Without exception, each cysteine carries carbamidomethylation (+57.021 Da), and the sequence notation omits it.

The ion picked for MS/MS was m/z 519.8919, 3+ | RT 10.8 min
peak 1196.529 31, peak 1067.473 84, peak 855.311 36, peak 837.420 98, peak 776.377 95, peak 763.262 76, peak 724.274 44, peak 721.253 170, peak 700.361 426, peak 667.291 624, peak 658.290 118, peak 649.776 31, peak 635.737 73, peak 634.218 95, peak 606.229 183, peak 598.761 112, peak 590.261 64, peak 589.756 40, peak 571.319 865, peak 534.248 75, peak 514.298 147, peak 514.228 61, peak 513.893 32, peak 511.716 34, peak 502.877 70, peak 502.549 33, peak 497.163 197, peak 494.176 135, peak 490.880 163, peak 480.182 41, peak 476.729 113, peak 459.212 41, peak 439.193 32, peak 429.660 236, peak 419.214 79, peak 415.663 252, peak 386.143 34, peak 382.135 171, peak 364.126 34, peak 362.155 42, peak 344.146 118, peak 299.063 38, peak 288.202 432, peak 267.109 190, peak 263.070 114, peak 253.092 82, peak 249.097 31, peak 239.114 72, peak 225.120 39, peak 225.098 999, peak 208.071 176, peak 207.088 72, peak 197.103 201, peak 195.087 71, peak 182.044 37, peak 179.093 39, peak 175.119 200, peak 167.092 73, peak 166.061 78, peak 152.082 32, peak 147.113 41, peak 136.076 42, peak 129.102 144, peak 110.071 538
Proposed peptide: SHHEDDHEGPELR
Conf.: 0.90
Modifications: none
Chemical formula: C63H92N22O25
Precursor error: -4.2 ppm
Matched intensity: 77%
Bond coverage: 11 of 12
Protein: Importin-13 (IPO13, O94829)
Residues: 654-666
Measured neutral mass: 1556.654 Da
Fragment matches: 110.071 immonium H, 175.119 y(1)+, 197.103 a(2)+, 207.088 b(2)-H2O+, 225.098 b(2)+, 239.114 internal HE-CO, 249.097 internal HE-H2O, 253.092 internal DH, 267.109 internal HE, 288.202 y(2)+, 344.146 b(3)-H2O+, 362.155 b(3)+, 364.126 internal HED-H2O, 382.135 internal HED, 419.214 y(7)++, 429.660 b(7)++, 476.729 y(8)++, 490.880 y(12)+++, 494.176 b(8)++, 497.163 internal HEDD, 513.893 precursor-H2O+++, 514.298 y(4)+, 571.319 y(5)+, 589.756 y(10)-H2O++, 598.761 y(10)++, 606.229 b(5)+, 635.737 b(11)++, 658.290 y(11)-H2O++, 667.291 y(11)++, 700.361 y(6)+, 721.253 b(6)+, 837.420 y(7)+, 1067.473 y(9)+

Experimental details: Sample species: Homo sapiens. Sample conditions: material: peripheral blood mononuclear cell nuclear extract; treatment: none (nuclear proteome); extract: nuclear extract, FASP digest; method: label-free, SAX fractionation; fraction: SAX pH 5. Precursor fragmentation: HCD.